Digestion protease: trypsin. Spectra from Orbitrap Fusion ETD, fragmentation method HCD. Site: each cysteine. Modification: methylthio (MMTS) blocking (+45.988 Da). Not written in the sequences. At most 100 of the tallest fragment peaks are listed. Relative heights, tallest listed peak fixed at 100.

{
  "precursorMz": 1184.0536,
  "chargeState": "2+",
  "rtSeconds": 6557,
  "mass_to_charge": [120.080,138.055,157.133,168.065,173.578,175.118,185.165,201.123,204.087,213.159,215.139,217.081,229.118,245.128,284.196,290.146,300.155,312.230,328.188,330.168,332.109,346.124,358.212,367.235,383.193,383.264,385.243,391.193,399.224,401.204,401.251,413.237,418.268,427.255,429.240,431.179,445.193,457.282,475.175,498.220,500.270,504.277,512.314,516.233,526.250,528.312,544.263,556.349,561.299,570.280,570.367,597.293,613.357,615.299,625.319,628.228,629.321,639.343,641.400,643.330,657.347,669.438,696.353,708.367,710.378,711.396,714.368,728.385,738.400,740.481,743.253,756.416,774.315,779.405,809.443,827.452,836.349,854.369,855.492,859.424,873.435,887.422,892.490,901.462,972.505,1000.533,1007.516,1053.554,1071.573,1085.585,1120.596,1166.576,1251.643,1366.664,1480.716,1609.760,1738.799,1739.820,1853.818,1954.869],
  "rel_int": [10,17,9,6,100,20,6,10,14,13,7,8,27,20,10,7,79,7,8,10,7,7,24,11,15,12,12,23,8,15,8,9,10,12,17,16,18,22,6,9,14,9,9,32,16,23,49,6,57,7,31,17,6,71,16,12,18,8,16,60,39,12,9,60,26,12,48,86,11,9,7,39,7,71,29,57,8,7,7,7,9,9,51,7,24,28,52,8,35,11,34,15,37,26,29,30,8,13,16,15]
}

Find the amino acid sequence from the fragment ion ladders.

The uncharged mass of the precursor at m/z 1184.0536 (2+) is 2366.093 Da.

y series, C-terminal residue first, counted from water plus a proton (19.018):
y1 175.118: +156.100 = R
y2 290.146: +115.028 = D
y3 391.193: +101.047 = T
y4 504.277: +113.084 = L/I
y5 561.299: +57.022 = G
y6 708.367: +147.068 = F
y7 779.405: +71.038 = A
y8 892.490: +113.085 = L/I
y9 1007.516: +115.026 = D
y10 1120.596: +113.080 = L/I
y11 1251.643: +131.047 = M
y12 1366.664: +115.021 = D
y13 1480.716: +114.052 = N
y14 1609.760: +129.044 = E
y15 1738.799: +129.039 = E
y16 1853.818: +115.019 = D
y17 1954.869: +101.051 = T
From the last y ion to the intact peptide (MH+): 412.23 = an unresolved gap

Reading from the N-terminal end, the b series starts at a proton (1.007):
b2 229.118: +228.111 = a gap that fits D + L/I, or E + V, or M + P (order open)
b3 300.155: +71.037 = A
b4 413.237: +113.082 = L/I
b6 629.321: +216.084 = a gap that fits D + T, or E + S (order open)

Putting the steps together: [gap 228.111]ALTDEENDMLDLAFGLTDR. This is not a full sequence. Each L may be isoleucine.

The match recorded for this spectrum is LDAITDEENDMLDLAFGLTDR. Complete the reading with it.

228.111 = LD (calculated 228.111)
Calculated mass 2366.095 Da; observed 2366.093 Da.

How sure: confident, 99%
Ions assigned: 120.080 = Imm-F; 175.118 = y1; 201.123 = a2; 229.118 = b2; 290.146 = y2; 300.155 = b3; 330.168 = internal ITD; 346.124 = internal TDE; 385.243 = a4; 391.193 = y3; 401.204 = internal DAIT; 413.237 = b4; 504.277 = y4; 561.299 = y5; 629.321 = b6; 708.367 = y6; 779.405 = y7; 892.490 = y8; 1007.516 = y9; 1120.596 = y10; 1251.643 = y11; 1366.664 = y12; 1480.716 = y13; 1609.760 = y14; 1738.799 = y15; 1853.818 = y16; 1954.869 = y17